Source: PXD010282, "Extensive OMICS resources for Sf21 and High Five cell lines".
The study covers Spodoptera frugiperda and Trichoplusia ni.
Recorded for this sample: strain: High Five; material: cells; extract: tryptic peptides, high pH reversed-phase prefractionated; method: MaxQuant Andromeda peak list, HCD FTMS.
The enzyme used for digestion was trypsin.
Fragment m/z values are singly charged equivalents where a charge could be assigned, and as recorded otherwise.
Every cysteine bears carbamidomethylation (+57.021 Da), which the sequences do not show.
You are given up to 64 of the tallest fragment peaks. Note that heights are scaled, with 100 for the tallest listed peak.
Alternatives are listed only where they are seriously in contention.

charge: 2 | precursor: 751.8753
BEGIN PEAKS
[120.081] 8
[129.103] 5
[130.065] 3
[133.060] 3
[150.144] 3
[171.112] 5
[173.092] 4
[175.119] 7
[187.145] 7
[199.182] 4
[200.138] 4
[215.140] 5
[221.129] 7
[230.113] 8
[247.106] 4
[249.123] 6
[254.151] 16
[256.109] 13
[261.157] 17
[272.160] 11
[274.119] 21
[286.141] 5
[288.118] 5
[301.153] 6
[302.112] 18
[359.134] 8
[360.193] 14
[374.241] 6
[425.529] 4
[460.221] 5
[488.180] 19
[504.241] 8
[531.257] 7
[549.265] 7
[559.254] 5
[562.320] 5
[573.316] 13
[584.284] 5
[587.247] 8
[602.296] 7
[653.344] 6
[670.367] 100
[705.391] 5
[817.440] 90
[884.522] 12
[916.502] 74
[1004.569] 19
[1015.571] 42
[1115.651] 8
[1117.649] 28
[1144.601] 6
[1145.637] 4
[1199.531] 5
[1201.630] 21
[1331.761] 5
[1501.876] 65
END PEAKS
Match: N(+0.98)WGEVVFPPPFGR 98%
Chemical formula: C73H99N17O18 | Calculated mass: 1501.7354 Da | Matched intensity: 56% | Bonds covered: 8 of 12 | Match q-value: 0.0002 | Protein match: ATP-citrate synthase (LOC113505697, A0A7E5WTZ2) | Protein positions: 232-244 | Measured neutral mass: 1501.736 Da | Residues the ladder does not order: N1-W2, P9-G12
Peak assignments: {"y1": 175.12, "y5": 573.32, "y6": 670.37, "y7": 817.44, "y8": 916.50, "y9": 1015.57, "y10": 1144.60, "y11": 1201.63, "b2": 302.11, "b3": 359.13, "b4": 488.18, "b5": 587.25, "y6-NH3": 653.34, "a2": 274.12, "a5": 559.25, "internal GEV": 286.14, "F immonium": 120.08}